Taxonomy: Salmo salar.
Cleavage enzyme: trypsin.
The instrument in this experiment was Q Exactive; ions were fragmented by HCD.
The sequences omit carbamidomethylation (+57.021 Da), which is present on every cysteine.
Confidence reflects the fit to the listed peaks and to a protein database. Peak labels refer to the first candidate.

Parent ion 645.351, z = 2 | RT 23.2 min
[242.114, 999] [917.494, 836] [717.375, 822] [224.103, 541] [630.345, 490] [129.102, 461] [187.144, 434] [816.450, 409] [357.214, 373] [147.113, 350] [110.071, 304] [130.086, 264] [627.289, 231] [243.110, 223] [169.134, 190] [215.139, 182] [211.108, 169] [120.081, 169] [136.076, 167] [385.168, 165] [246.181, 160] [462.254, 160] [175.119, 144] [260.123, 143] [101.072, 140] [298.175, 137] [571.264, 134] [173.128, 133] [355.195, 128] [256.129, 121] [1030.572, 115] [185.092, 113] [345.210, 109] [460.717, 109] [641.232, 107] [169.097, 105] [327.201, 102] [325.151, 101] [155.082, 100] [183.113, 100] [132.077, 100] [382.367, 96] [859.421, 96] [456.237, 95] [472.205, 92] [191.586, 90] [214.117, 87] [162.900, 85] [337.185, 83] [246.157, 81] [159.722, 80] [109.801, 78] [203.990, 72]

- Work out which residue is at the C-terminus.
  Lysine, K.

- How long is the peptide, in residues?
  The peptide has 13 residues.

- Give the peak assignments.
  147.113: y1 +K
246.181: y2 +V
462.254: y4 +SE
630.345: y6 +PA
717.375: y7 +S
816.450: y8 +V
917.494: y9 +T
1030.572: y10 +I
260.123: b3 +GTT
129.102: y1-18
130.086: y1-17
357.214: y3-18
242.114: b3-18
355.195: b4-18
169.097: int(PA)
185.092: int(SP)
187.144: int(TI-28)
215.139: int(TI)
256.129: int(SPA)
385.168: int(PASE)

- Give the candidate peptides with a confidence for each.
  GTTITVSPASEVK (confident)

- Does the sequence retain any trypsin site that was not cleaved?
  The peptide contains none.

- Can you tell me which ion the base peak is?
  The identity of the m/z 242.114 peak is b3-18: the first 3 residues (GTT), charge 1+ after loss of water.

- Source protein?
  Vascular cell adhesion protein 1 (vcam1b, A0A1S3MP85), residues 579 to 591; the same sequence is also encoded elsewhere (other genes: 2).